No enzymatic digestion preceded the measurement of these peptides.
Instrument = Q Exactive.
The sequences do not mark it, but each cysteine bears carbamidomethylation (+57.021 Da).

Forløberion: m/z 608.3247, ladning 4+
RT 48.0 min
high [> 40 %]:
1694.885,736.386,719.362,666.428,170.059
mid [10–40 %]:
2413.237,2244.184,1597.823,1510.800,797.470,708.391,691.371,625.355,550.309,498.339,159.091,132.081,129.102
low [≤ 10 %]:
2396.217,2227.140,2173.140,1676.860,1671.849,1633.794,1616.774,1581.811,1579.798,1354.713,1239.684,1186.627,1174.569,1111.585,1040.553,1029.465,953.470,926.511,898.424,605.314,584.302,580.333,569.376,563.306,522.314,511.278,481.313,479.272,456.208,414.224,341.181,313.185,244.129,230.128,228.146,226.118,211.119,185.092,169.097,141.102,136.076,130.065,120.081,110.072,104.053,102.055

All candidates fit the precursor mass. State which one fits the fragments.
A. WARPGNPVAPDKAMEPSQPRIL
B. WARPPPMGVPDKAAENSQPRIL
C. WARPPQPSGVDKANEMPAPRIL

Choice C (WARPPQPSGVDKANEMPAPRIL).

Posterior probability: 99%
Fragment ions: 666.428 (y6), 1694.885 (y16), 719.362 (b6-NH3), 736.386 (b6), 2244.184 (y21), 159.091 (imm. W), 498.339 (y4), 708.391 (a6), 797.470 (y7), 1597.823 (y15), 1510.800 (y14), 1040.553 (y9), 1111.585 (y10), 2173.140 (y20), 104.053 (imm. M), 1633.794 (b15), 2227.140 (y21-NH3), 1239.684 (y11), 414.224 (b3), 456.208 (int(PSGVD)), 1354.713 (y12), 569.376 (y5), 511.278 (b4), 479.272 (int(RPPQ)), 226.118 (int(PQ)), 1616.774 (b15-NH3), 926.511 (y8), 1676.860 (y16-H2O), 230.128 (a2), 244.129 (int(DK)), 185.092 (int(PS)), 141.102 (int(PA-CO)), 228.146 (int(AR)), 1174.569 (b11-NH3), 341.181 (int(PSGV)), 584.302 (int(PSGVDK)), 481.313 (y4-NH3), 169.097 (int(PA)), 102.055 (imm. E)